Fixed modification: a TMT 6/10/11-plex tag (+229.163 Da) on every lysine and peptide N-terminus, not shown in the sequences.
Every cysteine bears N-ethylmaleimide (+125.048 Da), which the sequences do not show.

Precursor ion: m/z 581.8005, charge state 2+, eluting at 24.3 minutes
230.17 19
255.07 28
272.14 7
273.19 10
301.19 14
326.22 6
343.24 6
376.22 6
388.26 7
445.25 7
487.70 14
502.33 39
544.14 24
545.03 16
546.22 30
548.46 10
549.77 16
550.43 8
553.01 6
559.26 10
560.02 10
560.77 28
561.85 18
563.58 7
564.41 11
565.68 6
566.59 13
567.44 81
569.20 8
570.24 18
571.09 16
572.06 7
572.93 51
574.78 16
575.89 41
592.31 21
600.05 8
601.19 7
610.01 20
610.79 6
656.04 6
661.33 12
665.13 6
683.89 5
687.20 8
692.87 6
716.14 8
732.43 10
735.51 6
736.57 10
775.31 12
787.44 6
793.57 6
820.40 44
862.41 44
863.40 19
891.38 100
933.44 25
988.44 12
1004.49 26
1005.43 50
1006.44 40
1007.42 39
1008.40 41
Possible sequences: {"ASGFCAPR": "almost certain"}
PTMs: only the fixed ones
Elemental formula: C48[13C]4H80N13[15N]O14S
Calculated monoisotopic mass: 1161.5804 Da
Bond coverage: 7 of 7
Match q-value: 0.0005
From protein: Adenylate cyclase type 6 (Adcy6, Q01341)
Species: Mus musculus
Peak identities: 255.07 = y2-NH3, 272.14 = y2, 273.19 = a1, 301.19 = b1, 326.22 = y3-NH3, 343.24 = y3, 388.26 = b2, 445.25 = b3, 572.93 = precursor-H2O++, 592.31 = b4, 775.31 = y6, 820.40 = b5, 862.41 = y7, 863.40 = y7 M+1, 891.38 = b6, 988.44 = b7

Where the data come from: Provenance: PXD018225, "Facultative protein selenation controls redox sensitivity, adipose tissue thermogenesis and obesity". Species sampled: Mus musculus. Cleavage enzyme: trypsin. The peptide ions were fragmented by CID; the mass spectrometer was LTQ Orbitrap Velos. The fragment scans are low resolution (about ±0.5 m/z).